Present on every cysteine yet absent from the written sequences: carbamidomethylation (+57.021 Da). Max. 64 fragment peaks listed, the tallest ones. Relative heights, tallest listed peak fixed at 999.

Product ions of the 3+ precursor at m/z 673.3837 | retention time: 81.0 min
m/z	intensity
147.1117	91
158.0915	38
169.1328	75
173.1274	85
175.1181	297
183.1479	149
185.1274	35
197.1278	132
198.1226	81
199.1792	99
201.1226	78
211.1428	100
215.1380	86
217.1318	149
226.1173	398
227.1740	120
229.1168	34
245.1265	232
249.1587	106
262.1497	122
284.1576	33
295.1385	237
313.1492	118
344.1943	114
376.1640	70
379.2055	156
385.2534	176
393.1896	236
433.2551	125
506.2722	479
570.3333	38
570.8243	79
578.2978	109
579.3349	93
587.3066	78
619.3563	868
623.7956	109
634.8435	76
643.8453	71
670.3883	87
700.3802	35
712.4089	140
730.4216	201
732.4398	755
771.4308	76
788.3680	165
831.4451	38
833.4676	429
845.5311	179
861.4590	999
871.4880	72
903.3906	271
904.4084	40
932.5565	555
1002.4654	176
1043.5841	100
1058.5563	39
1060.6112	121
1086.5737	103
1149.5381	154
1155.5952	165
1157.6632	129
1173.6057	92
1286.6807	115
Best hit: YIRPLSMPQSLILLMSR - 99%
PTMs: none | Formula: C91H156N24O23S2 | Share of listed intensity explained: 81% | Bonds covered: 13 of 16 | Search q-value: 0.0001 | Protein's organism: Moorella thermoacetica | Neutral mass: 2017.129 Da
Interpreted peaks: 861.4590 [b7]; 619.3563 [y5]; 732.4398 [y6]; 932.5565 [y8]; 506.2722 [y4]; 833.4676 [a7]; 226.1173 [int(PQ)]; 175.1181 [y1]; 295.1385 [int(PQS-18)]; 393.1896 [y3]; 245.1265 [y2-17]; 730.4216 [b6]; 845.5311 [y7]; 1155.5952 [b10-18]; 217.1318 [b3(2+)]; 183.1479 [int(PL-28)]; 712.4089 [b6-18]; 1157.6632 [y10]; 433.2551 [b3]; 262.1497 [y2]; 1060.6112 [y9]; 227.1740 [int(LI)]; 313.1492 [int(PQS)]; 1286.6807 [b11]; 578.2978 [b10-18(2+)]; 249.1587 [a2]; 1086.5737 [b9]; 1043.5841 [y9-17]; 211.1428 [int(PL)]; 199.1792 [int(LI-28)]; 579.3349 [y10(2+)]; 1173.6057 [b10]; 173.1274 [int(LS-28)]; 198.1226 [int(PQ-28)]; 570.8243 [y10-17(2+)]; 587.3066 [b10(2+)]; 201.1226 [int(LS)]; 634.8435 [b11-18(2+)]; 871.4880 [y15(2+)]; 643.8453 [b11(2+)]; 376.1640 [y3-17]; 158.0915 [y1-17]; 570.3333 [y10-18(2+)]; 700.3802 [b12(2+)]

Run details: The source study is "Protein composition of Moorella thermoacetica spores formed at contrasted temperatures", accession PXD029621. Material from Moorella thermoacetica ATCC 39073 was analysed. Digestion was done with trypsin. Instrument = Exactive Plus; fragmentation = HCD.